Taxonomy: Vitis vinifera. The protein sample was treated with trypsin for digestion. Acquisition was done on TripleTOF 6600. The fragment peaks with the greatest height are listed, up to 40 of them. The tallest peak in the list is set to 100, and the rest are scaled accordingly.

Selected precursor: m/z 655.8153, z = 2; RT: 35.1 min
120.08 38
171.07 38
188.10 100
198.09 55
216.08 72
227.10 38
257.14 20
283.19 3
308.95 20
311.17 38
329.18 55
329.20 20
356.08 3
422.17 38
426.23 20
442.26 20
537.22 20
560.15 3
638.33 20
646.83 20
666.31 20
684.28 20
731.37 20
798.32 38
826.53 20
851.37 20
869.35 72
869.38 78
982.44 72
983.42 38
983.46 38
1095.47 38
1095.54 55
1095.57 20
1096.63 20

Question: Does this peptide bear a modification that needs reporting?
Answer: Yes. Modification(s): carbamidomethylation on C9.

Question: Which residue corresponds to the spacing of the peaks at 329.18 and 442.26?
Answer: Gap of 113.08 observed, consistent with residue mass 113.08 for leucine or isoleucine (L/I).

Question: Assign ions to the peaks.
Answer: y3 (422.17), y5 (684.28), y6 (798.32), y7 (869.35), y8 (982.44), y9 (1095.54), b3 (329.18), b4 (442.26), b2-H2O (198.09), b3-H2O (311.17), a2 (188.10)

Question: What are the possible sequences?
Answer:
* NTIIANFDC(+57.02)SR, almost certain, 99%